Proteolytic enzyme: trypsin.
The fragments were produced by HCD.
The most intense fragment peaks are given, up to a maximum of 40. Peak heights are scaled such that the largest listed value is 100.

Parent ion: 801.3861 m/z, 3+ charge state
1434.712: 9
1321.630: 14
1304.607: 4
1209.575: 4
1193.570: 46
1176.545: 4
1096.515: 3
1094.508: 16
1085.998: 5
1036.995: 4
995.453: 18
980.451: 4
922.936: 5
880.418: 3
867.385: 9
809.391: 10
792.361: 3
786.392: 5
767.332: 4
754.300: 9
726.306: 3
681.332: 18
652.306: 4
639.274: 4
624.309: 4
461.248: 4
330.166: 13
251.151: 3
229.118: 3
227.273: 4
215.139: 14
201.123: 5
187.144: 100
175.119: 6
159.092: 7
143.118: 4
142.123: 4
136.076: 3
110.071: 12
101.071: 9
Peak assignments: 175.119 -> y1, 461.248 -> y4, 624.309 -> y5, 681.332 -> y6, 809.391 -> y7, 1096.515 -> y9, 1193.570 -> y10, 1321.630 -> y11, 1434.712 -> y12, 786.392 -> y13++, 922.936 -> y16++, 980.451 -> y17++, 1036.995 -> y18++, 1094.508 -> y19++, 215.139 -> b2, 330.166 -> b3, 1209.575 -> b11, 792.361 -> y7-NH3, 1176.545 -> y10-NH3, 1304.607 -> y11-NH3, 652.306 -> y11-H2O++, 1085.998 -> y19-NH3++, 187.144 -> a2, 201.123 -> internal ID-CO, 229.118 -> internal ID, 251.151 -> internal HL, 101.071 -> imm. Q, 110.071 -> imm. H, 136.076 -> imm. Y, 159.092 -> imm. W
Sequence: TIDLDSGEHLQPTWQGYGQTR
Certainty: almost certain
Elemental formula: C104H156N30O36
Calculated mass: 2401.1299 Da
Error: +2.8 ppm
Bond coverage: 14 of 20
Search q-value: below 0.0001
Neutral mass: 2401.136 Da
Stretches of unproven order: T1-I2, S6-E8, T13-W14, G18-T20